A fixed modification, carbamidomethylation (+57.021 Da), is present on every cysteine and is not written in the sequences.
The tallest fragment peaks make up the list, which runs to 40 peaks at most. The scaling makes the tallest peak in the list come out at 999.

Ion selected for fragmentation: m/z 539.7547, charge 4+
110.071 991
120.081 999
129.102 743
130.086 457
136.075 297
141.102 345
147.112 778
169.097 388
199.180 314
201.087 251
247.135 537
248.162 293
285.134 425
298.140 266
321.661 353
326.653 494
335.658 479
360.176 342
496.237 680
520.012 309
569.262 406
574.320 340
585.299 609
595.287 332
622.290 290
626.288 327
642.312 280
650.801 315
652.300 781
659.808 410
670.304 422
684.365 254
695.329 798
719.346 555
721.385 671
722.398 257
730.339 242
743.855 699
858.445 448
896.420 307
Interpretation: SHRGMTPAEAEMHFLENAK
Match probability: 99%
Alternatives: none
Molecular formula: C91H142N28O29S2 | Mass error: -1.9 ppm | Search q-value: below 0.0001 | Observed mass: 2154.990 Da | Residues whose order the peaks leave open: S1-M5, A10-M12, L15-A18
Interpreted peaks: 110.071 (immonium H), 120.081 (immonium F), 129.102 (y1-H2O), 130.086 (y1-NH3), 141.102 (int PA-CO), 147.112 (y1), 169.097 (int PA), 201.087 (int AE), 285.134 (b5^2), 298.140 (int PAE), 326.653 (b6-H2O^2), 335.658 (b6^2), 496.237 (y13^3), 569.262 (b5), 574.320 (y5), 595.287 (y10^2), 642.312 (a6), 650.801 (y11-H2O^2), 652.300 (b6-H2O), 659.808 (y11^2), 670.304 (b6), 695.329 (y12^2), 721.385 (y6), 743.855 (y13^2), 858.445 (y7)

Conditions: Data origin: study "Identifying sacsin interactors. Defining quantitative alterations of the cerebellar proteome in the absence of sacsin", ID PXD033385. The study covers Homo sapiens and Mus musculus. Experimental condition: strain: C57BL/6; material: cerebellum; genotype: wild type; extract: whole tissue lysate (8 M urea); method: Orbitrap Exploris 480. The protease used was trypsin. MS2 fragmentation method: HCD.